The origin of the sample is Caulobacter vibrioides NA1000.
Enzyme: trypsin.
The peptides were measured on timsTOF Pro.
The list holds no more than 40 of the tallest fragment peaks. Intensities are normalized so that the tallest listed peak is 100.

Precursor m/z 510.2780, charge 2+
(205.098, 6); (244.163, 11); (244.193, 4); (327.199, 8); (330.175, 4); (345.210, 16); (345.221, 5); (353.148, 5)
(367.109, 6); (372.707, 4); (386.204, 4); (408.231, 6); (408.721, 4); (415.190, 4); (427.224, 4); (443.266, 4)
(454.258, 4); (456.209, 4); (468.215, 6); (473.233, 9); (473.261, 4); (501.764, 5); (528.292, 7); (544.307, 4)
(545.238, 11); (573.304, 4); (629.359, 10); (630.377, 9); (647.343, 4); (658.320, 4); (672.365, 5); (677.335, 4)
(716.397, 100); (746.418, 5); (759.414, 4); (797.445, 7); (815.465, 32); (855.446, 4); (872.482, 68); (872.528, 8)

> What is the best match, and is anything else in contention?
1. FGVSGNITPK [secure]

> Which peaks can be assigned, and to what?
716.397 = y_7; 872.482 = y_9; 815.465 = y_8; 345.210 = y_3; 244.163 = y_2; 545.238 = b_6-NH3; 629.359 = y_6; 327.199 = y_3-H2O; 797.445 = y_8-H2O; 205.098 = b_2; 408.231 = y_8++; 501.764 = parent-NH3++; 386.204 = internal GNIT; 855.446 = b_9-H2O; 658.320 = b_7-NH3